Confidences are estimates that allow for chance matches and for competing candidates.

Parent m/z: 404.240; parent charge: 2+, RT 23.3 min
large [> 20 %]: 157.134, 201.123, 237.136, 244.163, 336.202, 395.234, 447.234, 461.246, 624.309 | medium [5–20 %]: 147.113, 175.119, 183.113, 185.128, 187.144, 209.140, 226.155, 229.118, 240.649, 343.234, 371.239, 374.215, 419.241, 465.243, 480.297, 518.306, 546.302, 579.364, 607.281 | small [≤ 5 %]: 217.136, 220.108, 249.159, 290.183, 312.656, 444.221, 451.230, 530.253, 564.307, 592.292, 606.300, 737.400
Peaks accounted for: 147.113 is y1, 201.123 is a2, 226.155 is y2-H2O, 229.118 is b2, 240.649 is y4++, 244.163 is y2, 290.183 is y5++, 336.202 is internal VVH, 343.234 is y3, 395.234 is prec-H2O++, 447.234 is b4-H2O, 465.243 is b4, 480.297 is y4, 546.302 is b5-H2O, 564.307 is b5, 579.364 is y5
Leading candidate: EVVHVPK
Match probability: 99%
PTMs: none; Chemical formula: C37H62N10O10; Matched intensity: 42%; Order taken from the database: E1-V2

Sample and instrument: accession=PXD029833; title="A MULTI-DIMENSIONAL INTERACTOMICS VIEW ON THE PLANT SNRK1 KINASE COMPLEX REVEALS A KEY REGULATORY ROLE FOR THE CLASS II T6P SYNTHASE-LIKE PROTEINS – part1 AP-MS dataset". Sample: Arabidopsis thaliana. Digestion protease: trypsin.